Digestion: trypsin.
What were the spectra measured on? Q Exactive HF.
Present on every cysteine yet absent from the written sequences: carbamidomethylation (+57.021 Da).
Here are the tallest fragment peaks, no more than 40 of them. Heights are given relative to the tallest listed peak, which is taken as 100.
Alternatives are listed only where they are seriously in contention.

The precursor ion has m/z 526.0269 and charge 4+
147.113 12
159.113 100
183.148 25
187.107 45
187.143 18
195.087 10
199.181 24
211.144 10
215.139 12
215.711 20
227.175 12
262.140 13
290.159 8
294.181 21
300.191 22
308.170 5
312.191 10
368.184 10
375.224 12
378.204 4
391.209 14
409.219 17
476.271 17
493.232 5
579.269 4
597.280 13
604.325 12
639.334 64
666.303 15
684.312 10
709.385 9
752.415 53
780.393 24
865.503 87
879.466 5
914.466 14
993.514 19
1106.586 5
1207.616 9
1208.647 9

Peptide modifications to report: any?
No, there is none to report.

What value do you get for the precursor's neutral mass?
It is 2100.078 Da, since (m/z − 1.00728) × 4 gives that value.

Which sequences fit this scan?
1. HGLTMGSPITLNVTNRDFK (99%)

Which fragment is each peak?
  147.11 y1
  195.09 b2
  290.16 b3-H2O
  294.18 y2
  308.17 b3
  312.19 internal PIT
  391.21 b4-H2O
  409.22 b4
  579.27 b6-H2O
  597.28 b6
  604.33 y10(2+)
  666.30 b7-H2O
  684.31 b7
  709.39 y12(2+)
  780.39 y6
  879.47 y7
  993.51 y8
  1106.59 y9

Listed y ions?
y1, y2, y6, y7, y8, y9, y10 and y12.

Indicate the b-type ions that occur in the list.
b2, b3, b4, b6 and b7.

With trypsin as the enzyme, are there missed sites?
Yes: after R16 (1 in all).